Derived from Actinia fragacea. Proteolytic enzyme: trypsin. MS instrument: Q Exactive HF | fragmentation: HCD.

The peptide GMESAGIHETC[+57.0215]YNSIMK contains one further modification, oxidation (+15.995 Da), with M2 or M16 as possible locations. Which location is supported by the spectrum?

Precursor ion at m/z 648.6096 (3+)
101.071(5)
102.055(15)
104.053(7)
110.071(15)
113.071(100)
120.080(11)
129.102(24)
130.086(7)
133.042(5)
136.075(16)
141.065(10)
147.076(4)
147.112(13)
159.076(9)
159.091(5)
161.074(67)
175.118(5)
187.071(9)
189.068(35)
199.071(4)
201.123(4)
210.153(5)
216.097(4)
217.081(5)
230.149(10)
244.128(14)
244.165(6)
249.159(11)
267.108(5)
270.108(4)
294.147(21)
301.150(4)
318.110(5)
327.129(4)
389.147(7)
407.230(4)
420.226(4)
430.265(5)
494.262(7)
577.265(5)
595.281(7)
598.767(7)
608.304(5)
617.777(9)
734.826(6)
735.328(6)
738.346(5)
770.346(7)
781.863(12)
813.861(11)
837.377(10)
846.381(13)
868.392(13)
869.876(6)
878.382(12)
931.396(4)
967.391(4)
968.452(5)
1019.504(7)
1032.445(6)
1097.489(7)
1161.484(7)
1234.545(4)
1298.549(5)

Compatible with b2 at 189.068, y2 at 294.147 and y15²⁺ at 878.382: M16. Not compatible: M2. M16 carries the modification: GMESAGIHETC[+57.0215]YNSIM[+15.9949]K.

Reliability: very strong
Marked peaks:
- a2, 161.074
- b2, 189.068
- y1-H2O, 129.102
- y2, 294.147
- immonium Y, 136.075
- immonium E, 102.055
- immonium H, 110.071
- y15-CH4SO²⁺, 846.381
- y1, 147.112
- y15²⁺, 878.382
- y14-CH4SO²⁺, 781.863
- y14²⁺, 813.861
- y2-CH4SO, 230.149
- y9, 1161.484
- y1-NH3, 130.086
- y13²⁺, 770.346
- y9-CH4SO, 1097.489
- y4, 494.262
- immonium M, 104.053
- y12²⁺ M+1, 735.328
- y8, 1032.445
- y12²⁺, 734.826
- y15-NH3²⁺, 869.876
- y10, 1298.549
- y5, 608.304
- immonium C(cam), 133.042
- y8-CH4SO, 968.452
- y4-CH4SO, 430.265
- y13-CH4SO²⁺, 738.346
- b3, 318.110
- y10-CH4SO, 1234.545
- y3, 407.230
- internal-SAG, 216.097
- y7, 931.396